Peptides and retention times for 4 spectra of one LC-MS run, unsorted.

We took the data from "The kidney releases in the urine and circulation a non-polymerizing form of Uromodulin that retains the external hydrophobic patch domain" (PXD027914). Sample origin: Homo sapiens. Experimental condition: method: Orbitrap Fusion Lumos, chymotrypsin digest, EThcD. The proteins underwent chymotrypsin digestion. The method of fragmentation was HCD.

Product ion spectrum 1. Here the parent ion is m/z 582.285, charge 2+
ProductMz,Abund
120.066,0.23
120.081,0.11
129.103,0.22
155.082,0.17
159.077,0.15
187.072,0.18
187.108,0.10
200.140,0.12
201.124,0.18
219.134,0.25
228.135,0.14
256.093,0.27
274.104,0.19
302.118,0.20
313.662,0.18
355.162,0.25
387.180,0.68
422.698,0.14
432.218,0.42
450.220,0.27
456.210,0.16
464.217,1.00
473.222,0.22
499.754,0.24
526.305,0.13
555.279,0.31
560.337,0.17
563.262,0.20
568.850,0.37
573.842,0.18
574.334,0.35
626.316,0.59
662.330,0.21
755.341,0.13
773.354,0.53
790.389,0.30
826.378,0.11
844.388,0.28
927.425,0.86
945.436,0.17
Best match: TPEQVAM(+15.99)ATVT 0.95
Explained peaks: 927.43 (b9-H2O), 626.32 (b6), 773.35 (b7), 555.28 (b5), 844.39 (b8), 219.13 (y2), 355.16 (int. PEQ), 120.07 (y1), 201.12 (y2-H2O), 945.44 (b9), 456.21 (b4), 755.34 (b7-H2O), 826.38 (b8-H2O)
tR = 39.1 min

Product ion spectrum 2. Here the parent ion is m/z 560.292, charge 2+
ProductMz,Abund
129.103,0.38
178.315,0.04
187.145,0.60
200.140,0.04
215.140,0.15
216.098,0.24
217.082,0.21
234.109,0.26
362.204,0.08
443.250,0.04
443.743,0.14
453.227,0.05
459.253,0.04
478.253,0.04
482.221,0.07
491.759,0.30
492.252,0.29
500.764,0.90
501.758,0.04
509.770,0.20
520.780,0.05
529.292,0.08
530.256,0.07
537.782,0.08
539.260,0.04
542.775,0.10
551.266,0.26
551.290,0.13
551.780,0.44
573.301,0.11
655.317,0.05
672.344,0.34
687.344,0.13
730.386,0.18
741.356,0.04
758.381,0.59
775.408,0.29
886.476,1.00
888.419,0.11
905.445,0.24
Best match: TISRDNAKNT 0.99
Explained peaks: 886.48 (b8), 500.76 (b9^2), 187.15 (a2), 758.38 (b7), 551.78 (precursor-NH3^2), 491.76 (b9-H2O^2), 492.25 (b9-NH3^2), 234.11 (y2), 216.10 (y2-H2O), 905.45 (y8), 217.08 (y2-NH3), 509.77 (y9^2), 730.39 (a7), 215.14 (b2), 443.74 (b8^2), 551.29 (precursor-H2O^2), 687.34 (b6), 888.42 (y8-NH3), 573.30 (b5), 362.20 (y3), 530.26 (y5-NH3), 453.23 (y8^2), 200.14 (int. AK), 741.36 (b7-NH3)
tR = 1.5 min

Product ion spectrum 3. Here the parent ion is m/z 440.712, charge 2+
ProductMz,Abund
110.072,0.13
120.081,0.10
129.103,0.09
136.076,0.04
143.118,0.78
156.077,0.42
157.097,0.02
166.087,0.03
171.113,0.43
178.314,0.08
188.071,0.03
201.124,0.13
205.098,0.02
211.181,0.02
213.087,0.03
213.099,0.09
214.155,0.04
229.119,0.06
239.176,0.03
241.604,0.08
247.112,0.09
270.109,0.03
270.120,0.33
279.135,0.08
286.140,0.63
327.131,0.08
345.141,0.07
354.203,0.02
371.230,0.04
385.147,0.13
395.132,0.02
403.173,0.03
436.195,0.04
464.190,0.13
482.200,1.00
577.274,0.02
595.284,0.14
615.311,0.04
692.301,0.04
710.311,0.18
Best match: GLDLPDGGH 0.99
Explained peaks: 482.20 (y5), 143.12 (a2), 286.14 (b3), 171.11 (b2), 156.08 (y1), 270.12 (y3), 710.31 (y7), 595.28 (y6), 385.15 (y4), 464.19 (y5-H2O), 110.07 (imm(H)), 201.12 (int. LD-CO), 213.10 (y2), 327.13 (int. PDGG), 241.60 (y5^2), 229.12 (int. LD), 692.30 (y7-H2O), 213.09 (int. PD), 270.11 (int. PDG), 577.27 (y6-H2O)
tR = 33.1 min

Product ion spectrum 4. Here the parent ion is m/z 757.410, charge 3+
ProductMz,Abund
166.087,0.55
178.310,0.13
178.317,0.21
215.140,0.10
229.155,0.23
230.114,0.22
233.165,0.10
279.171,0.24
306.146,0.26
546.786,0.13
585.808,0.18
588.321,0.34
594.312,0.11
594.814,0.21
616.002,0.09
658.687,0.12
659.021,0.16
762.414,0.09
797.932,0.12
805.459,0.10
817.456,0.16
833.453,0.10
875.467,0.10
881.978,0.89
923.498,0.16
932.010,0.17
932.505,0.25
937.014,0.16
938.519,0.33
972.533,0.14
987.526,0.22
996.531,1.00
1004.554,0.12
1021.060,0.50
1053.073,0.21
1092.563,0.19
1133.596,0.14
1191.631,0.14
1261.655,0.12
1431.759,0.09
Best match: GATPAAIEKAVQEAQRAGIEIF 0.99
Explained peaks: 996.53 (b20^2), 166.09 (y1), 1021.06 (y19^2), 932.51 (b19^2 M+1), 279.17 (y2), 230.11 (b3), 987.53 (y9-NH3), 1053.07 (b21^2), 932.01 (b19^2), 937.01 (y17^2), 923.50 (b19-NH3^2), 1133.60 (y10), 972.53 (y18^2), 1261.66 (y11), 1004.55 (y9), 875.47 (b18^2), 805.46 (y7), 1431.76 (y13)
tR = 144.8 min